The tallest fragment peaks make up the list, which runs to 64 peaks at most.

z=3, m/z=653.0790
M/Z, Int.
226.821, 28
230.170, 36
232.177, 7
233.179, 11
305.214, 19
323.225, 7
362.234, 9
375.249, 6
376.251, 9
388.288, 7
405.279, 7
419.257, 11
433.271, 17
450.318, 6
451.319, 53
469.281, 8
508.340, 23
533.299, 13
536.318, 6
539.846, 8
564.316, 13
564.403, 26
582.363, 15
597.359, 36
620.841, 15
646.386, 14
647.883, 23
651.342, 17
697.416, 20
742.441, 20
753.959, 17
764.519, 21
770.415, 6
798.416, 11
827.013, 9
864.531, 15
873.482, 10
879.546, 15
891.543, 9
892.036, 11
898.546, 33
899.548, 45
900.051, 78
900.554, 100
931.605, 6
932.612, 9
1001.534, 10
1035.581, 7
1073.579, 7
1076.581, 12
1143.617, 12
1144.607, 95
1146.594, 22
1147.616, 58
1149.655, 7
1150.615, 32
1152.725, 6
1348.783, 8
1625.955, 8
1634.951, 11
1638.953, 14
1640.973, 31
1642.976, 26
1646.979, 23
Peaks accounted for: 451.319 -> y1, 564.403 -> y2, 764.519 -> y4, 879.546 -> y5, 419.257 -> b1, 533.299 -> b2, 646.386 -> b3, 539.846 -> b4++, 597.359 -> b5++, 647.883 -> b6++, 697.416 -> b7++, 753.959 -> b8++, 305.214 -> whole tag
ID: (+304.21)-NNIK(+304.21)DTVIK(+304.21)
Confidence: 0.99
Neutral mass: 1956.215 Da
Order not fixed by the main ion series: none
Likely co-fragmented peptide: (+304.21)-GAMSFGK(+304.21), charge 2, m/z 653.38; its peaks: 433.271 -> b2, 508.340 -> y2, 564.316 -> b3, 651.342 -> b4, 742.441 -> y4, 798.416 -> b5, 873.482 -> y5

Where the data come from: enzyme=trypsin. Analysis was carried out on Orbitrap Fusion Lumos.